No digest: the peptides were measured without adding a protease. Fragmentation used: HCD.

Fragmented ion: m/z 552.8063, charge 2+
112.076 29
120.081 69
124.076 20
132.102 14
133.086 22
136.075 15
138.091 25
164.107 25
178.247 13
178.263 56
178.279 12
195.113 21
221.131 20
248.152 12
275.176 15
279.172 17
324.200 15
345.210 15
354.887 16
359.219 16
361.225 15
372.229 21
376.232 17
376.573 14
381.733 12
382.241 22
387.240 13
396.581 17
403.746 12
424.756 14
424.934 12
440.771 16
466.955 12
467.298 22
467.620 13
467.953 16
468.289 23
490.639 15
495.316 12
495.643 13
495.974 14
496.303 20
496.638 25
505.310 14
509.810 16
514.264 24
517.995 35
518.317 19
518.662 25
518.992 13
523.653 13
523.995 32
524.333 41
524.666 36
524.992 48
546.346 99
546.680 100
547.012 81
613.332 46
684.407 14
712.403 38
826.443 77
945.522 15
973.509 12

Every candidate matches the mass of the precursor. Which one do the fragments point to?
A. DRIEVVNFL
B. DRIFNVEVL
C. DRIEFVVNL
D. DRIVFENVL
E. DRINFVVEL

Option A: DRIEVVNFL.

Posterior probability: 99%
Fragment ions: imm. F (120.081), y1 (132.102), y2 (279.172), b4 (514.264), b5 (613.332), a6 (684.407), b6 (712.403), b7 (826.443), a8 (945.522), b8 (973.509)